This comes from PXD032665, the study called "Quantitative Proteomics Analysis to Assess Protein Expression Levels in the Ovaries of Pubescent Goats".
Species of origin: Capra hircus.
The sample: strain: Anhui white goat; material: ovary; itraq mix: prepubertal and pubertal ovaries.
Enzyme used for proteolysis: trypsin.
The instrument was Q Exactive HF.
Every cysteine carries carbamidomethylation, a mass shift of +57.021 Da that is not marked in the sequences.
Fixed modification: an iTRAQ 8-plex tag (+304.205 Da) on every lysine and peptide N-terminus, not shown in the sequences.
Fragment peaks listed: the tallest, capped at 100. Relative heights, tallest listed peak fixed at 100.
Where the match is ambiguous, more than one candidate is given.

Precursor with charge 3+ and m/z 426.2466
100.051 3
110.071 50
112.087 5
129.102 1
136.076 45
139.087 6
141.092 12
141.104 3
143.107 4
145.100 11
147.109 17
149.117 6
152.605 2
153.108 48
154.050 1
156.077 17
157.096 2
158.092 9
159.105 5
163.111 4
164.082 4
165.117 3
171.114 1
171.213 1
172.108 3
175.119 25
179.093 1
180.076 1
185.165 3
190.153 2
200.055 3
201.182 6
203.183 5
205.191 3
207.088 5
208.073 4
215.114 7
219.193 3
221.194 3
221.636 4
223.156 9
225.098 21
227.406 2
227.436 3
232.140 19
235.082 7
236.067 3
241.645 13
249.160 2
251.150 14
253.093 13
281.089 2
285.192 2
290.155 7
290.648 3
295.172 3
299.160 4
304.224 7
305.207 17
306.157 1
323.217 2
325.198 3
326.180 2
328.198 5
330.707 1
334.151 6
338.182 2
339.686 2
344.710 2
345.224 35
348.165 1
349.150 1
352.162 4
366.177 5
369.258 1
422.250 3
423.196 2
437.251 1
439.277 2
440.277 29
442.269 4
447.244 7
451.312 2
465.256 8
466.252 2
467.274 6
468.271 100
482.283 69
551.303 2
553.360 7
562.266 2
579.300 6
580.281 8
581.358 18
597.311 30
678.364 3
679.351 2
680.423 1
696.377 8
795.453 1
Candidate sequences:
- YLVN[Deamidated]HLGR [near certain]
Modifications: deamidation on N4 | Precursor mass error: -4.9 ppm | Cleavages seen: 7 of 7 | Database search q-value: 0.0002 | From protein: NADH dehydrogenase [ubiquinone] 1 alpha subcomplex subunit 9, mitochondrial (NDUFA9, A0A8C2QSR2) | Position in protein: 100-107 | Measured neutral mass: 1275.718 Da
Fragment annotation: b1 468.271; y4 482.283; imm. H 110.071; imm. Y 136.076; y3 345.224; y5 597.311; a1 440.277; y1 175.119; int. N[Deamidated]H-28 225.098; y2 232.140; b2 581.358; int. HL 251.150; y4^2 241.645; int. N[Deamidated]H 253.093; y1-17 158.092; int. HL-28 223.156; y4-17 465.256; y5-17 580.281; y6 696.377; a2 553.360; y2-17 215.114; int. N[Deamidated]HL 366.177; imm. R-17 112.087; y3-17 328.198; int. VN[Deamidated]H 352.162; y5^2 299.160; y5-17^2 290.648; y6-17 679.351; int. N[Deamidated]HLG 423.196; b3 680.423; int. LG 171.114; b4 795.453